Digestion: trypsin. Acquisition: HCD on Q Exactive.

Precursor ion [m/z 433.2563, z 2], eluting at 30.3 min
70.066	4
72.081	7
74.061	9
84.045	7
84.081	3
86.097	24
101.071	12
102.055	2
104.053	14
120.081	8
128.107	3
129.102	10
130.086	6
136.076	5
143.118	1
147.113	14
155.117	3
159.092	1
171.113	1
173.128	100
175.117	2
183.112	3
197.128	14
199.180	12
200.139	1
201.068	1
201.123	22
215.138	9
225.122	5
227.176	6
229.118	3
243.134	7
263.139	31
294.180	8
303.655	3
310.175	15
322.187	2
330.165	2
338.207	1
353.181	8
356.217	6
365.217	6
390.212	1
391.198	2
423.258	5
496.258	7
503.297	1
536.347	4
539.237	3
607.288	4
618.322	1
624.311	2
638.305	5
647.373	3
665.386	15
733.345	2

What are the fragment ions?
- 72.081: Imm-V
- 74.061: a1+
- 84.045: Imm-E-H2O
- 84.081: Imm-K-NH3
- 86.097: Imm-L/I
- 102.055: Imm-E
- 129.102: y1-H2O+
- 130.086: y1-NH3+
- 136.076: Imm-Y
- 147.113: y1+
- 173.128: a2+
- 183.112: b2-H2O+
- 199.180: internal LL-CO
- 201.123: b2+
- 215.138: internal EL-CO
- 225.122: internal EL-H2O
- 227.176: internal LL
- 229.118: internal VE
- 243.134: internal EL
- 310.175: y2+
- 330.165: b3+
- 338.207: internal ELL-H2O
- 356.217: internal ELL
- 423.258: y3+
- 536.347: y4+
- 647.373: y5-H2O+
- 665.386: y5+

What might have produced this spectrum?
TVELLYK 99%

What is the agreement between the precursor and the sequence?
Expected m/z 433.2551; deviation +2.7 ppm.

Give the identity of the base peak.
The ion a2+ accounts for m/z 173.128: the first 2 residues (TV), charge 1+, minus CO.

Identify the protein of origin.
Phosphate carrier protein, mitochondrial (PSYICH_LOCUS10492, A0A9P0CVK1), residues 237 to 243.